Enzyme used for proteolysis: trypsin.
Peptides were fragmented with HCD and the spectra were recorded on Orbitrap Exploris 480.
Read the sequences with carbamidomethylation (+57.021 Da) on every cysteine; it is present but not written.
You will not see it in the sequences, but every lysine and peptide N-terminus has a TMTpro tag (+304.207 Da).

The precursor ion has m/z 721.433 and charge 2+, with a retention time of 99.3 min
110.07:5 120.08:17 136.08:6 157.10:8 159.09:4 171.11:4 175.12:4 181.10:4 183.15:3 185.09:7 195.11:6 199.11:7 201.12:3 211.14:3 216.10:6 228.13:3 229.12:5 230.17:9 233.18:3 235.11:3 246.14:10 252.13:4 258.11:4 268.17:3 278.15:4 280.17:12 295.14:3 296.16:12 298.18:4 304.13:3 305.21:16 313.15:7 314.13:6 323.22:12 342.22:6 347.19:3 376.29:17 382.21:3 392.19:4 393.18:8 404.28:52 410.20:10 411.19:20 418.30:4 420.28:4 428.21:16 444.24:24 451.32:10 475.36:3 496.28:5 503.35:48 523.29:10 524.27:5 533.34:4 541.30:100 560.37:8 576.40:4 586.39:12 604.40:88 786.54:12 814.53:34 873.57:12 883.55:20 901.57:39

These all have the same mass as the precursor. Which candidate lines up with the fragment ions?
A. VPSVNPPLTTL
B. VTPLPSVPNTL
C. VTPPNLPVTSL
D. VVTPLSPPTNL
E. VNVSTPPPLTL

Option D: VVTPLSPPTNL. b and y ion matches: 1 for A, 3 for B, 1 for C, 9 for D and 1 for E.

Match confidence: firm
Explained peaks:
ion	m/z
y2 +NL	246.14
y3 +T	347.19
y4 +P	444.24
y5 +P	541.30
b1 +V	404.28
b2 +V	503.35
b3 +T	604.40
b5 +PL	814.53
b6 +S	901.57
y2-18	228.13
y2-17	229.12
y5-18	523.29
y5-17	524.27
b3-18	586.39
b6-18	883.55
a1	376.29
a2	475.36
a3	576.40
a5	786.54
a6	873.57
internal SP-28	157.10
internal TP-28	171.11
internal TP-18	181.10
internal PL-28	183.15
internal SP	185.09
internal PP	195.11
internal TP	199.11
internal VT	201.12
internal PL	211.14
internal TN	216.10
internal PPT-18	278.15
internal VTP-18	280.17
internal PTN-18	295.14
internal PPT	296.16
internal VTP	298.18
internal PTN	313.15
internal PPTN	410.20
whole tag	305.21